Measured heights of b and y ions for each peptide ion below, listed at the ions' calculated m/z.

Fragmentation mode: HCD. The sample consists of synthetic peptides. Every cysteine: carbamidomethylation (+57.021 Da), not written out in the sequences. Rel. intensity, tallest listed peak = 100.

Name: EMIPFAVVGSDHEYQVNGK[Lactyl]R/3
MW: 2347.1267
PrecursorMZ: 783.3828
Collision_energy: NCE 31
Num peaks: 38
175.119 13 y1
261.090 100 b2
273.653 1 y4(2+)
323.188 1 y5(2+)
374.174 8 b3
432.257 8 y3
468.749 1 y7(2+)
471.227 1 b4
546.299 15 y4
601.799 9 y9(2+)
618.296 1 b5
642.308 1 b12(2+)
645.368 14 y5
689.333 1 b6
702.829 3 y11(2+)
731.339 21 y12(2+)
773.426 18 y6
780.874 41 y13(2+)
788.401 1 b7
830.408 22 y14(2+)
865.926 43 y15(2+)
887.470 1 b8
936.490 19 y7
939.461 23 y16(2+)
944.491 1 b9
987.987 87 y17(2+)
1044.529 7 y18(2+)
1065.532 11 y8
1202.591 12 y9
1283.609 1 b12
1317.618 5 y10
1404.650 5 y11
1412.651 1 b13
1461.672 22 y12
1560.740 11 y13
1659.808 2 y14
1703.773 1 b15
1730.846 1 y15

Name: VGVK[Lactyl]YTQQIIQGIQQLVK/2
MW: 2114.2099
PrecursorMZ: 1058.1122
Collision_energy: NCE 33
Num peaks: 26
147.113 20 y1
157.097 11 b2
246.181 14 y2
256.166 29 b3
359.265 21 y3
456.282 56 b4
487.324 27 y4
615.382 51 y5
619.345 18 b5
694.383 10 b12(2+)
720.393 8 b6
728.466 15 y6
785.488 100 y7
848.451 8 b7
913.547 50 y8
930.533 7 y15(2+)
976.510 17 b8
1026.631 90 y9
1089.594 21 b9
1139.715 50 y10
1202.678 8 b10
1267.773 30 y11
1387.758 6 b12
1395.832 33 y12
1496.880 59 y13
1659.943 40 y14

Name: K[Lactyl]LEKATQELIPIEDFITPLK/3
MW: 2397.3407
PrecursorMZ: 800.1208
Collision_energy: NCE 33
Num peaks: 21
147.113 21 y1
260.197 6 y2
314.207 8 b2
357.250 27 y3
458.297 20 y4
500.769 17 b8(2+)
571.345 5 b4
586.832 30 y10(2+)
642.382 9 b5
718.450 7 y6
743.430 9 b6
833.477 10 y7
871.488 12 b7
962.519 35 y8
978.556 9 y17(2+)
1000.531 62 b8
1075.603 14 y9
1113.615 60 b9
1172.656 100 y10
1226.699 25 b10
1285.740 4 y11

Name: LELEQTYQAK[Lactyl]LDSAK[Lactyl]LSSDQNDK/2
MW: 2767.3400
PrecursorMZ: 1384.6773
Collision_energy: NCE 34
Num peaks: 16
147.113 15 y1
243.134 61 b2
262.140 12 y2
356.218 21 b3
504.241 26 y4
613.319 12 b5
619.268 17 y5
706.300 26 y6
793.332 100 y7
906.416 45 y8
1106.532 31 y9
1177.570 14 y10
1264.602 28 y11
1379.629 28 y12
1492.713 38 y13
1763.866 15 y15

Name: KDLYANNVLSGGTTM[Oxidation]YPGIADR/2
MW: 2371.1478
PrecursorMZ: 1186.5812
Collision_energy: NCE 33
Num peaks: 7
175.119 88 y1
357.213 10 b3
361.183 15 y3
520.277 10 b4
531.289 10 y5
628.341 100 y6
791.405 38 y7

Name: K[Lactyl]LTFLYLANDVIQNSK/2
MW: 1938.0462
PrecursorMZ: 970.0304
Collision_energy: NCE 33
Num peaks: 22
147.113 9 y1
234.145 14 y2
314.207 83 b2
348.188 39 y3
415.255 93 b3
476.246 57 y4
562.324 24 b4
589.330 58 y5
632.830 3 y11(2+)
675.408 12 b5
688.399 24 y6
803.426 20 y7
838.471 10 b6
917.469 50 y8
951.555 3 b7
988.506 91 y9
1101.590 69 y10
1264.653 100 y11
1377.737 40 y12
1524.806 23 y13
1625.853 33 y14
1738.937 4 y15

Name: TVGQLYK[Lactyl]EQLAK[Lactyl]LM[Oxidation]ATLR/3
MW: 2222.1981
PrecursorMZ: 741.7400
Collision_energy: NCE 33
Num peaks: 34
175.119 25 y1
201.123 44 b2
258.145 7 b3
288.203 18 y2
304.165 2 y5(2+)
360.707 6 y6(2+)
386.203 18 b4
389.251 24 y3
431.737 8 b7(2+)
460.288 53 y4
460.765 13 y7(2+)
496.258 2 b8(2+)
496.284 5 y8(2+)
499.287 21 b5
552.826 1 y9(2+)
560.288 5 b9(2+)
607.323 76 y5
616.830 2 b10(2+)
662.351 23 b6
720.407 100 y6
752.406 2 b12(2+)
781.435 1 y12(2+)
862.467 14 b7
862.966 1 y13(2+)
920.523 75 y7
991.560 92 y8
1104.645 30 y9
1119.568 22 b9
1232.703 17 y10
1303.689 13 b11
1361.746 14 y11
1503.805 1 b12
1561.862 4 y12
1724.925 2 y13

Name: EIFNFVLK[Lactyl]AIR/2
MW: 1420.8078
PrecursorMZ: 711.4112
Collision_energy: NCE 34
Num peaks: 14
175.119 39 y1
243.134 36 b2
288.203 11 y2
336.724 2 y5(2+)
359.240 33 y3
390.202 5 b3
504.245 2 b4
559.356 42 y4
651.314 3 b5
672.440 100 y5
771.509 93 y6
918.577 63 y7
1032.620 70 y8
1179.688 69 y9

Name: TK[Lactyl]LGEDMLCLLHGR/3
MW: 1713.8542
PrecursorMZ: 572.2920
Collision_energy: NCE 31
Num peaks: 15
175.119 56 y1
208.131 3 b3(2+)
232.140 39 y2
241.645 1 y4(2+)
302.171 100 b2
369.199 46 y3
415.255 45 b3
482.283 33 y4
557.778 8 y9(2+)
595.367 31 y5
650.810 23 y11(2+)
716.346 11 b6
770.879 2 b13(2+)
847.387 6 b7
960.471 4 b8

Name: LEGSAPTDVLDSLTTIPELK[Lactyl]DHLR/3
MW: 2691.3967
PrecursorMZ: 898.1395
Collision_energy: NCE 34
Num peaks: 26
175.119 8 y1
243.134 17 b2
288.203 2 y2
300.155 5 b3
387.187 3 b4
425.262 17 y3
458.225 4 b5
540.289 20 y4
540.296 20 y8(2+)
740.405 4 y5
853.489 6 y6
870.420 3 b9
982.532 4 y7
983.504 2 b10
1079.584 100 y8
1098.531 2 b11
1118.097 2 y19(2+)
1185.563 3 b12
1192.668 8 y9
1293.716 12 y10
1394.764 13 y11
1507.848 3 y12
1594.880 4 y13
1709.907 5 y14
1710.880 4 b17
1822.991 2 y15

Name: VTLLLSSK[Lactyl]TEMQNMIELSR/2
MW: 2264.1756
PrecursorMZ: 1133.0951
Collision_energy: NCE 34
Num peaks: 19
175.119 74 y1
201.123 26 b2
262.151 38 y2
314.207 48 b3
375.235 36 y3
427.292 33 b4
504.278 69 y4
540.376 11 b5
617.362 28 y5
748.402 16 y6
862.445 46 y7
990.504 38 y8
1121.544 45 y9
1250.587 55 y10
1351.634 100 y11
1551.750 33 y12
1638.783 57 y13
1725.815 97 y14
1838.899 29 y15

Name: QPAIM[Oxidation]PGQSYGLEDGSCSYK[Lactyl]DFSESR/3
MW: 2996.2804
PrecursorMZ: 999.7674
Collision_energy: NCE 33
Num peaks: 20
175.119 43 y1
226.119 9 b2
262.151 63 y2
297.156 9 b3
391.194 24 y3
410.240 10 b4
478.226 79 y4
557.275 32 b5
625.294 87 y5
711.349 7 b7
740.321 100 y6
839.408 16 b8
926.440 16 b9
940.437 84 y7
1089.503 14 b10
1103.500 58 y8
1146.525 34 b11
1190.532 76 y9
1259.609 8 b12
1494.617 11 y12